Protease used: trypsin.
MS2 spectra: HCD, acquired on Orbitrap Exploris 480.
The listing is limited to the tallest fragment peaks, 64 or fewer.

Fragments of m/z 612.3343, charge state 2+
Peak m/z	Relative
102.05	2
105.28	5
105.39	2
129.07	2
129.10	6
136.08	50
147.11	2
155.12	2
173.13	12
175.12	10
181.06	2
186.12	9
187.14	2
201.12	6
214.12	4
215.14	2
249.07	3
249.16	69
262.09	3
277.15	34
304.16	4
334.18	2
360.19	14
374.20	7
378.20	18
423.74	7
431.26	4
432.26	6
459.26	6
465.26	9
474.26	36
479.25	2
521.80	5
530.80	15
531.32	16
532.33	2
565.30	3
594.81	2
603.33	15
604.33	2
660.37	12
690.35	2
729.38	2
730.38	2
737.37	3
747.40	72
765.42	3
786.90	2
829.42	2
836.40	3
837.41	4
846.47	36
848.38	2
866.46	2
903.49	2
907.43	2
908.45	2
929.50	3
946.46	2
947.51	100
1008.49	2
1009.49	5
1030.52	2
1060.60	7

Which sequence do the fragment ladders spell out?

The precursor has m/z 612.3343 and charge 2+, which gives a neutral mass of 1222.654 Da.

Here is the y series, read from the C-terminus and starting from water plus a proton (19.018):
y1 175.12: +156.10 = R
y2 304.16: +129.04 = E
y3 432.26: +128.10 = K
y5 660.37: +228.11 = a gap that may be D + L/I, or E + V, or M + P (this step gives no order)
y6 747.40: +87.03 = S
y7 846.47: +99.07 = V
y8 947.51: +101.04 = T
y9 1060.60: +113.09 = L/I
Subtract the last y ion from the whole peptide (MH+): 163.06 = Y

Reading the b ions from the N-terminus, with a proton (1.007) as the start:
b2 277.15: +276.14 = a gap that may be L/I + Y (this step gives no order)
b3 378.20: +101.05 = T

Partial sequence: YLTVS[228.11 Da]KER. I and L are not distinguished.

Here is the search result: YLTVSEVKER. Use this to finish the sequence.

EV weighs 228.111, for the gap of 228.11.
Calculated mass 1222.656 Da; observed 1222.654 Da.

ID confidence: very strong, 99%
Peak labels: 175.12 (y1+), 304.16 (y2+), 432.26 (y3+), 660.37 (y5+), 747.40 (y6+), 374.20 (y6++), 846.47 (y7+), 423.74 (y7++), 947.51 (y8+), 474.26 (y8++), 1060.60 (y9+), 530.80 (y9++), 277.15 (b2+), 378.20 (b3+), 730.38 (y6-NH3+), 929.50 (y8-H2O+), 465.26 (y8-H2O++), 521.80 (y9-H2O++), 360.19 (b3-H2O+), 459.26 (b4-H2O+), 903.49 (b8-NH3+), 249.16 (a2+), 603.33 (precursor-H2O++), 173.13 (int. TV-CO), 201.12 (int. TV), 102.05 (immonium E), 136.08 (immonium Y)